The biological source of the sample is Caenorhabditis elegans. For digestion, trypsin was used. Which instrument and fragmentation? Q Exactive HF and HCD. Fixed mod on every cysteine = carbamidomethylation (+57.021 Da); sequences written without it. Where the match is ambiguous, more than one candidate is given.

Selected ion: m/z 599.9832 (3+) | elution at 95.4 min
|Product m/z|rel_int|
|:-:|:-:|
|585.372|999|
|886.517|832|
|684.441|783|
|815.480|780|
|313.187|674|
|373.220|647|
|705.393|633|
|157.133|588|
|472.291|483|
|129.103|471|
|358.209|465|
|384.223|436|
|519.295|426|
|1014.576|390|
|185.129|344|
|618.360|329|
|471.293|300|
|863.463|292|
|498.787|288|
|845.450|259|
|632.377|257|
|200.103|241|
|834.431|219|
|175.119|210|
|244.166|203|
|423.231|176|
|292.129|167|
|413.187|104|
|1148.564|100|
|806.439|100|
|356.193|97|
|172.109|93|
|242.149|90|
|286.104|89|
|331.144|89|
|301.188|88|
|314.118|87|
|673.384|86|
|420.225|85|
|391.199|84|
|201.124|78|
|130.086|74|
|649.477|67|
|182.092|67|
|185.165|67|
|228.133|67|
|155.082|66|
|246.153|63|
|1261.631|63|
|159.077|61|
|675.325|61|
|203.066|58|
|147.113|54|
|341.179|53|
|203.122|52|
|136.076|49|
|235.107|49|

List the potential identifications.
KYQVISDTGTSFLGGPK (confident, 99%)

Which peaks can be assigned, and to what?
129.103 -> y1-H2O | 130.086 -> y1-NH3 | 136.076 -> Y immonium | 147.113 -> y1 | 228.133 -> int. LGG | 244.166 -> y2 | 301.188 -> y3 | 341.179 -> y4-NH3 | 358.209 -> y4 | 391.199 -> int. YQV | 420.225 -> b3 | 423.231 -> y9-H2O++ | 471.293 -> y5 | 519.295 -> b4 | 618.360 -> y6 | 632.377 -> b5 | 705.393 -> y7 | 806.439 -> y8 | 834.431 -> b7 | 845.450 -> y9-H2O | 863.463 -> y9 | 1148.564 -> y12-H2O | 1261.631 -> y13-H2O
Likely also present: AIQAMVIVPTR (2+), giving 175.119 -> y1 | 185.129 -> b2 | 313.187 -> b3 | 373.220 -> y3 | 384.223 -> b4 | 472.291 -> y4 | 585.372 -> y5 | 684.441 -> y6 | 815.480 -> y7 | 886.517 -> y8 | 1014.576 -> y9